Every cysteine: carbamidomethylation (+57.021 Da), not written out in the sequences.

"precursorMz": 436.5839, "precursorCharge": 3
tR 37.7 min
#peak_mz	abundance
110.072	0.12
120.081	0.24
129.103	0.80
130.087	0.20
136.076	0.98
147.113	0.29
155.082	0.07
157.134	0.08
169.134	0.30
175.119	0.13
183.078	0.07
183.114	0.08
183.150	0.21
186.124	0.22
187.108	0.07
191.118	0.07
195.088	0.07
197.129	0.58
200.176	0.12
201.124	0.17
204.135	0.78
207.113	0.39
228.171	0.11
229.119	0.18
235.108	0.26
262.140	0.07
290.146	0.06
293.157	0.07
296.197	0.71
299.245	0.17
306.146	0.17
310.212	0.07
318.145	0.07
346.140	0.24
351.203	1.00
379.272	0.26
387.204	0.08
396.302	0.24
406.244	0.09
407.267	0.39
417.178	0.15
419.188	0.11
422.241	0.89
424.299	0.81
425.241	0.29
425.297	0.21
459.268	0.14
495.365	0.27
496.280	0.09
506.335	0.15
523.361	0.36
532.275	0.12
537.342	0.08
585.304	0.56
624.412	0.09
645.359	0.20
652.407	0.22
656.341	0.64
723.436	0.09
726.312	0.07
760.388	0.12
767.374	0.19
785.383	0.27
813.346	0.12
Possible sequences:
- KVPVVQ[Deamidated]AYAFGK [99%]
Modified residues: deamidation on Q6
Precursor error: +1.0 ppm
Intensity explained: 73%
Protein match: 5'-nucleotidase (NT5E, P21589)
Protein positions: 274-285
Protein's organism: Homo sapiens
Measured neutral mass: 1306.730 Da
Matched peaks: y1 = 147.113 | y2 = 204.135 | y3 = 351.203 | y4 = 422.241 | y5 = 585.304 | y5++ = 293.157 | y6 = 656.341 | y7 = 785.383 | b2 = 228.171 | b5 = 523.361 | b6 = 652.407 | b7 = 723.436 | y1-H2O = 129.103 | y1-NH3 = 130.087 | y2-H2O = 186.124 | y2-NH3 = 187.108 | y10-NH3++ = 532.275 | b4-NH3 = 407.267 | b5-NH3 = 506.335 | a2 = 200.176 | a5 = 495.365 | a6 = 624.412 | internal-VP-CO = 169.134 | internal-VP = 197.129 | internal-VQ[Deamidated]-CO = 201.124 | internal-AY-CO = 207.113 | internal-VQ[Deamidated] = 229.119 | internal-AY = 235.108 | internal-VPV = 296.197 | internal-AYA = 306.146 | internal-PVVQ[Deamidated] = 425.241 | internal-PVVQ[Deamidated]A = 496.280 | immonium F = 120.081 | immonium Y = 136.076

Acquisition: Species: Homo sapiens. Digest: trypsin. The experiment used HCD for fragmentation.